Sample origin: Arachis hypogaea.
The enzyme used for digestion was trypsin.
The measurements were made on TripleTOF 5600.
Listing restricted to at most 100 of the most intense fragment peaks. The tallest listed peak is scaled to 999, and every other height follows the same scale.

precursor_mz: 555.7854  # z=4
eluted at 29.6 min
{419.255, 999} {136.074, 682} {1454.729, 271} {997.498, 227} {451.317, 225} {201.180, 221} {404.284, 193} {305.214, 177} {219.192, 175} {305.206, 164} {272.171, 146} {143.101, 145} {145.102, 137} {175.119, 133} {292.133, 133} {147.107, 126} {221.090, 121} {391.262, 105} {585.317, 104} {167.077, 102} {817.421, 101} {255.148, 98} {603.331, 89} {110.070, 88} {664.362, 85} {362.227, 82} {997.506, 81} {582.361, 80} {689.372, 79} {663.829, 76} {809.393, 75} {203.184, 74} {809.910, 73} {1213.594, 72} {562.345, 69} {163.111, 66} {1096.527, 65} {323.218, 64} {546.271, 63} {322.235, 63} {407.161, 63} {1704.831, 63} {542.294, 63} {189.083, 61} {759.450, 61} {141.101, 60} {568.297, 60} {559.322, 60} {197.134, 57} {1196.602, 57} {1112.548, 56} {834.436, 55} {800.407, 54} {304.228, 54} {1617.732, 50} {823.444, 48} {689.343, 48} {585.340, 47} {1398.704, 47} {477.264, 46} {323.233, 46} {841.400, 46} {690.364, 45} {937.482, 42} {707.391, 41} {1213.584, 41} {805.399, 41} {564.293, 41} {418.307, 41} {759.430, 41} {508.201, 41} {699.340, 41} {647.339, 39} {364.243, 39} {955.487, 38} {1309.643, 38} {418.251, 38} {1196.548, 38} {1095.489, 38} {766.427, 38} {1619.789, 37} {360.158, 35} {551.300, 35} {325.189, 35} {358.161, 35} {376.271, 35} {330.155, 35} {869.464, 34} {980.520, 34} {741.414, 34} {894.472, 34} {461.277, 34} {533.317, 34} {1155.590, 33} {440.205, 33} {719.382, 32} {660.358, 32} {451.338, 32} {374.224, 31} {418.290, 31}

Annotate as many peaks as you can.
Imm-Y 136.074, y1 175.119, internal YG 221.090, y2-NH3 255.148, y2 272.171, tag ion 305.214, a1 391.262, b1 419.255, internal TDYQ 508.201, y4-NH3 542.294, y4 559.322, b3-H2O 585.340, b3 603.331, y10^2 663.829, y5-NH3 689.343, y11^2 699.340, b5-H2O 805.399, y13^2 809.393, y6-NH3 817.421, y6 834.436, b6 894.472, y7 997.506, y8-NH3 1095.489, y8 1112.548, y9-NH3 1196.548, y9 1213.584, y10-NH3 1309.643, y12 1454.729, y14 1704.831

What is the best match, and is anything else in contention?
(itraq8)-NPSYGALTDYQFMRPR (0.99)

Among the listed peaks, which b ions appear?
b1, b3 and b6.